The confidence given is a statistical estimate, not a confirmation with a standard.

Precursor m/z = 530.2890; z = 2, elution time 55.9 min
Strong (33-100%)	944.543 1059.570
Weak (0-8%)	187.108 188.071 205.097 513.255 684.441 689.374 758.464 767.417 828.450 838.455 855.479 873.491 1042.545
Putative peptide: DVRSRVAAW
Assignment confidence: 90%
Molecular formula: C46H74N16O13
Intensity explained: 89%
Source protein: Epidermal growth factor receptor kinase substrate 8 (EPS8, Q12929)
Position in protein: 228-236
Taxon: Homo sapiens
Order not shown by the fragments: V2-R3, S4-A8
Peak labels: 1059.57 -> parent; 944.54 -> y8; 838.46 -> b8-NH3; 767.42 -> b7-NH3; 205.10 -> y1; 689.37 -> y6; 828.45 -> y7-NH3; 187.11 -> a2; 855.48 -> b8

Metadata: organism=Homo sapiens. The sample: material: primary tumor tissue (large intestine); clinical group: colorectal adenocarcinoma; extract: HLA class I peptides (W6/32 immunoprecipitation). Enzyme field: none; sample not digested. Acquisition instrument: Orbitrap Ascend.